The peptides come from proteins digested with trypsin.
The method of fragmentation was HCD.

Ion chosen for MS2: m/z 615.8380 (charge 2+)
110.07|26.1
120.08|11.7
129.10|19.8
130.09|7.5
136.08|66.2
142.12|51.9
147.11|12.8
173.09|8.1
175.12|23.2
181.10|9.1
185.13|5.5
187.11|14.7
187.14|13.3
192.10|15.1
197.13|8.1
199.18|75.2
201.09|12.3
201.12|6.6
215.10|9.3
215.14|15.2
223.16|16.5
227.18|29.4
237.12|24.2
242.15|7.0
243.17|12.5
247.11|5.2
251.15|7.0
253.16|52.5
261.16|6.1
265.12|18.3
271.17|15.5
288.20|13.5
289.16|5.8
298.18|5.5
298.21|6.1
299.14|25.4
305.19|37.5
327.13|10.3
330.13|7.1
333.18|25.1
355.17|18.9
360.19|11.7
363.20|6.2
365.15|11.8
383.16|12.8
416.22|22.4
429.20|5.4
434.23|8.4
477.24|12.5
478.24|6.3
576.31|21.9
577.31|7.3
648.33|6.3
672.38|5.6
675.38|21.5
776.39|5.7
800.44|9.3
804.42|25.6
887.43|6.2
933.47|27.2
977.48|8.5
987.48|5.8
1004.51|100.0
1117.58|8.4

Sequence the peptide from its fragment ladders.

The precursor at m/z 615.8380 with charge 2+ has a neutral mass of 1229.661 Da.

From the C-terminus, the y series, with water plus one proton (19.018) as its origin:
y1 175.12: +156.10 = R
y3 363.20: +188.08 = maybe G + M, or S + T; order not shown
y4 477.24: +114.04 = N
y5 576.31: +99.07 = V
y6 675.38: +99.07 = V
y7 804.42: +129.04 = E
y8 933.47: +129.05 = E
y9 1004.51: +71.04 = A
y10 1117.58: +113.07 = L/I
Step from the final y ion to the whole peptide (MH+): 113.09 = L/I

The b ions, taken from the N-terminus, build up from a proton (1.007):
b2 227.18: +226.17 = maybe L/I + L/I
b3 298.21: +71.03 = A

These singly charged ions give only part of the sequence: LLAEEVVN{188.08}R. I and L are not distinguished.

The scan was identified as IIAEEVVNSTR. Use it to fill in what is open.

ST accounts for the 188.08 gap (calc. 188.080).
Calculated mass 1229.662 Da; observed 1229.661 Da.

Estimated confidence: 99%
Peak labels: {"1004.51": "y9", "199.18": "a2", "227.18": "b2", "933.47": "y8", "804.42": "y7", "175.12": "y1", "576.31": "y5", "675.38": "y6", "477.24": "y4", "1117.58": "y10", "330.13": "internal AEE", "363.20": "y3", "298.21": "b3", "987.48": "y9-NH3", "429.20": "internal AEEV"}